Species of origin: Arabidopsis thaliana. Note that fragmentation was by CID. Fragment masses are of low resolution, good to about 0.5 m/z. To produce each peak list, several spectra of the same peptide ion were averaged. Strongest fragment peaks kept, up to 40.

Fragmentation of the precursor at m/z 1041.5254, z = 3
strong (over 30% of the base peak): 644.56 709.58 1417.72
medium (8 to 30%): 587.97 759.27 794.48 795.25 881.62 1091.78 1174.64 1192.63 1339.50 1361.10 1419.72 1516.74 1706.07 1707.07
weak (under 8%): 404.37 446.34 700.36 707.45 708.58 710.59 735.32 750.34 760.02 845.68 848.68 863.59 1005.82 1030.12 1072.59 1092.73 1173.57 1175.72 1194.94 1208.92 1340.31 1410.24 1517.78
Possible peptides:
- [+304.2054]-VSTDSSPITIETAVPFTSHLC[+57.0215]ESPSR, very strong, 99%
Theoretical neutral mass: 3121.5544 Da | Share of listed intensity explained: 78% | Bond coverage: 11 of 25 | Taxon: Arabidopsis thaliana | Residues whose order the peaks leave open: S2-D4, P7-I8, I10-A13, P15-F16, S18-L20, C21-E22, S23-R26
Identified fragments: 404.37 b1 | 446.34 y4 | 644.56 y17³⁺ | 707.45 b4 | 709.58 y12²⁺ | 735.32 y6 | 759.27 y13²⁺ | 794.48 b5 or y14²⁺ | 795.25 b13-H2O²⁺ | 863.59 b6-H2O | 881.62 b6 | 1072.59 y9 | 1091.78 b8 | 1092.73 b8 M+1 | 1173.57 y10 | 1174.64 b9-H2O | 1175.72 b9-H2O M+1 | 1192.63 b9 | 1194.94 b20²⁺ | 1208.92 y22²⁺ | 1339.50 b22²⁺ | 1417.72 y12 | 1516.74 y13 | 1706.07 b14 | 1707.07 b14 M+1